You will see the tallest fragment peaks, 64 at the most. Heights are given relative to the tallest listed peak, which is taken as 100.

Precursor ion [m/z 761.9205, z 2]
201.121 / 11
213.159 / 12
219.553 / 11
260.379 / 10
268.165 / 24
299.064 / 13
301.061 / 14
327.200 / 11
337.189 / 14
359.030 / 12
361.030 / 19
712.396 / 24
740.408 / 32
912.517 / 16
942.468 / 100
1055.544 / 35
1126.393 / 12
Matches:
1. LSGPLISDFFAK(+72.02)R (confidence 40%)
2. none of these (confidence 60%)
Marked peaks: y5 = 740.41; y7 = 942.47; y8 = 1055.54; b2 = 201.12; b4-H2O = 337.19; GPL internal = 268.17

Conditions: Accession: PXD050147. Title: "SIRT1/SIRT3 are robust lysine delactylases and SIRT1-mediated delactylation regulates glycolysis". The biological material was derived from Homo sapiens. Experimental condition: strain: HepG2; material: cells; health: hepatoblastoma; genotype: wild type; extract: lysine lactylation peptide enrichment (pan anti-Kla). The proteins were cleaved with trypsin. Which instrument and fragmentation? Q Exactive HF and HCD.